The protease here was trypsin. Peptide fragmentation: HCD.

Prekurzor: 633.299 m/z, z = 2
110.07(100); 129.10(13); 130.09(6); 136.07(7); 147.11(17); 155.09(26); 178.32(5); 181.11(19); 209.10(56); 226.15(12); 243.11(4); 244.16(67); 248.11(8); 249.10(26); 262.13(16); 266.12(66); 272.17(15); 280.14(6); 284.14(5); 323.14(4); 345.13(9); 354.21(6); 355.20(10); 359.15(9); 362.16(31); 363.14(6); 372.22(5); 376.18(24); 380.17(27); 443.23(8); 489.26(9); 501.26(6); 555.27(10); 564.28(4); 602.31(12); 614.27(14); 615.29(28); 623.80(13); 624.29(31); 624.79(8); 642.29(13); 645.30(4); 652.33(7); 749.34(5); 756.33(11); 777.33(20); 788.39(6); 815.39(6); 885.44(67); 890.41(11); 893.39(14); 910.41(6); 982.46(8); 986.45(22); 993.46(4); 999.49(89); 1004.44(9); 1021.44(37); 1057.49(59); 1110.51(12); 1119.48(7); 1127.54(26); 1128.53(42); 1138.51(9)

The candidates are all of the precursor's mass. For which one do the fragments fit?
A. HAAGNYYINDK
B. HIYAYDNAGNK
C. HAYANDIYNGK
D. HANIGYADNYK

A fits best. Tally of matched b and y ions: 14 for A, 3 for B, 5 for C and 5 for D.

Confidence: 99%
Fragment annotation: 147.11 y1 +K; 376.18 y3 +ND; 489.26 y4 +I; 652.33 y5 +Y; 815.39 y6 +Y; 986.45 y8 +GN; 1057.49 y9 +A; 1128.53 y10 +A; 209.10 b2 +HA; 280.14 b3 +A; 614.27 b6 +GNY; 777.33 b7 +Y; 890.41 b8 +I; 1119.48 b10 +ND; 129.10 y1-H2O; 130.09 y1-NH3; 359.15 y3-NH3; 1110.51 y10-H2O; 380.17 b7-H2O++; 181.11 a2; 624.29 precursor-H2O++; 624.79 precursor-NH3++; 243.11 int. AGN; 110.07 imm(H); 136.07 imm(Y)